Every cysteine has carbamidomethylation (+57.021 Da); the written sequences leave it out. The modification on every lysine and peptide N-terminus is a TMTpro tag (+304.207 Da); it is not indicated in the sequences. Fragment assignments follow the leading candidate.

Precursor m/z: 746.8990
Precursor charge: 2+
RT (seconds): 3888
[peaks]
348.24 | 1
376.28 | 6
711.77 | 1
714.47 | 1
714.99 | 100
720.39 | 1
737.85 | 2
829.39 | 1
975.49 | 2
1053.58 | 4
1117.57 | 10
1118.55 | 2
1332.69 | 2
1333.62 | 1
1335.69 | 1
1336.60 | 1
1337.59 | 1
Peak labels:
* 1117.57 = y10+
* 376.28 = b1+ +A
* 348.24 = a1+
* 737.85 = precursor-H2O++
* 1118.55 = y10+ M+1
What it could be: {"APGWIM(ox)AEAAR": "tentative"}
Observed mass: 1491.783 Da

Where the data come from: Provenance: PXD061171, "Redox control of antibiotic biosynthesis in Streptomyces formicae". The biological material was derived from Streptomyces formicae. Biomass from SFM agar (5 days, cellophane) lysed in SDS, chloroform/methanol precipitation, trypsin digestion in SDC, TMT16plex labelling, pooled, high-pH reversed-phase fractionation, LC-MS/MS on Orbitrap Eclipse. Sample conditions: material: whole-cell biomass; medium: SFM agar; time: 5 days growth. The proteins were cleaved with trypsin. Spectra from Orbitrap Eclipse, fragmentation method CID. Fragment m/z values are accurate only to about 0.5.